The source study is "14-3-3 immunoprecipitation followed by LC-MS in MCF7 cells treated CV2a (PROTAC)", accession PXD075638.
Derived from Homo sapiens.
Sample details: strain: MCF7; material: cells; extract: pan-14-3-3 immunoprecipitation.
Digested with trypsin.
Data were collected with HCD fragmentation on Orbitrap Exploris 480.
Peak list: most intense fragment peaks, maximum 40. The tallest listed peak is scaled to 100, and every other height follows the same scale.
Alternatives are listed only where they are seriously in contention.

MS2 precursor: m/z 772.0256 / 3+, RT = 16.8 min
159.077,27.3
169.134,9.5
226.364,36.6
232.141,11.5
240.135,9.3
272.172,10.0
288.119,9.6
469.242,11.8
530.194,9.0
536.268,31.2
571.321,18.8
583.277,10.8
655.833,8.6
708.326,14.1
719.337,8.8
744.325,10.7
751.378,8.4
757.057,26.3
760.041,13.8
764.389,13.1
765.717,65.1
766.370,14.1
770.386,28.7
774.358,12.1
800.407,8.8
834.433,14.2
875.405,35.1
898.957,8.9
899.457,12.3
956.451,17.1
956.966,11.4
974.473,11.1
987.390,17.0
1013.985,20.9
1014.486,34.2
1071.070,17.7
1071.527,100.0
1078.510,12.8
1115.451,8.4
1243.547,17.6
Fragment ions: [(272.172, "y2 +PR"), (774.358, "y6"), (875.405, "y7 +T"), (974.473, "y8 +V"), (1071.527, "y9 +P"), (536.268, "y9^2"), (770.386, "y13^2"), (834.433, "y14^2 +K"), (898.957, "y15^2 +E"), (1013.985, "y17^2 +DD"), (1078.510, "y18^2 +E"), (719.337, "y18^3"), (159.077, "b2 +SA"), (288.119, "b3 +E"), (987.390, "b9"), (1115.451, "b10 +Q"), (1243.547, "b11 +K"), (655.833, "y11-NH3^2"), (469.242, "internal-KPDQ"), (899.457, "y15^2+i"), (1014.486, "y17^2+i")]
Proposed peptide: SAEDDEKPDQKPVTNEC[+57.0215]VPR
How sure: 0.99
Mods: carbamidomethylation on C17
Molecular formula: C94H152N28O38S
Calculated monoisotopic mass: 2313.0543 Da
Error: +0.3 ppm
Cleavages seen: 12 of 19
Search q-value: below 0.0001
Neutral mass: 2313.055 Da
Stretches of unproven order: S1-A2, P8-D9, N15-V18, P19-R20